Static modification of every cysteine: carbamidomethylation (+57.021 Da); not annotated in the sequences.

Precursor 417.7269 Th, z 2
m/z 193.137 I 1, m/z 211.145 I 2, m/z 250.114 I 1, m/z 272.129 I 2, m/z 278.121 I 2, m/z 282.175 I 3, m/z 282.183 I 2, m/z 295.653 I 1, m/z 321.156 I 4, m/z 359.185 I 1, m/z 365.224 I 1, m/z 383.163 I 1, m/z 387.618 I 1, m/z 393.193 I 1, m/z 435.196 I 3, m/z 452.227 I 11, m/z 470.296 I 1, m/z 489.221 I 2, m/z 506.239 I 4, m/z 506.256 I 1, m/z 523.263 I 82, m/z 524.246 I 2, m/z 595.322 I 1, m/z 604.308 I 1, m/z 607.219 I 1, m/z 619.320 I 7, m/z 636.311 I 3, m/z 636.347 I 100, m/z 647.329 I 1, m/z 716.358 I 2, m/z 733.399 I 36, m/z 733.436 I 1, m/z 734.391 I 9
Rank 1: TPLANYR
Confidence: very strong
Alternative assignments: n/a
Molecular formula: C37H59N11O11
Calculated mass: 833.4396 Da
Cleavages seen: 4 of 6
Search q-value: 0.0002
Protein: DNA gyrase subunit A (gyrA, A0A0H3C8L4)
Order not shown by the fragments: N5-R7
Annotation: internal PL 211.145; internal PLA 282.183; y2-NH3 321.156; b4-H2O 365.224; y3-NH3 435.196; y3 452.227; y4-NH3 506.239; y4 523.263; y5-NH3 619.320; y5 636.347; y6 733.399

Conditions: Organism of origin: Caulobacter vibrioides NA1000. For digestion, trypsin was used. Source instrument: timsTOF Pro.